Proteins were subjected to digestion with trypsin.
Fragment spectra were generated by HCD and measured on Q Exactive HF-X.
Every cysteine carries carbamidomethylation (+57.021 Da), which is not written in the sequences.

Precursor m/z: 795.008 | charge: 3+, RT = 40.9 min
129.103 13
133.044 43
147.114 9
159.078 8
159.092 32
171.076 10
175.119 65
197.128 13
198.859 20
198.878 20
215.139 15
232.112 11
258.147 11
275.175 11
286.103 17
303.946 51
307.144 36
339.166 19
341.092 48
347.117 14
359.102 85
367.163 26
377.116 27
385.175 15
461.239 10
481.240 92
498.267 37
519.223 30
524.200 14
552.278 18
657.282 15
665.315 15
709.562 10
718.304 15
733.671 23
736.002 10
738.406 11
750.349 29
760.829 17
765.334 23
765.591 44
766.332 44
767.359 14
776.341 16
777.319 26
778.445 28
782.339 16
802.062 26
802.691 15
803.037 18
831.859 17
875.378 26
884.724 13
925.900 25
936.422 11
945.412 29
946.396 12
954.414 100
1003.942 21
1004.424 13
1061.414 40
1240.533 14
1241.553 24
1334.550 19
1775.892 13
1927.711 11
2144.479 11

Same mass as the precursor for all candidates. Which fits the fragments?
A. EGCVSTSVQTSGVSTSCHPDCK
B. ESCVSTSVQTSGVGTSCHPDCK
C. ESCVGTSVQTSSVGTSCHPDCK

Answer C: ESCVGTSVQTSSVGTSCHPDCK. Matched fragment ions of the b and y series: 9 for A, 7 for B and 13 for C.

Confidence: 0.99
What each peak is: y1 147.114 | y2 307.144 | y4 519.223 | y9 1061.414 | y12 1334.550 | y13²⁺ 718.304 | y14²⁺ 782.339 | y15²⁺ 831.859 | y16²⁺ 875.378 | y17²⁺ 925.900 | y18²⁺ 954.414 | y19²⁺ 1003.942 | b3 377.116 | y1-H2O 129.103 | y18-H2O²⁺ 945.412 | b3-H2O 359.102 | internal-VGT 258.147 | imm(C(cam)) 133.044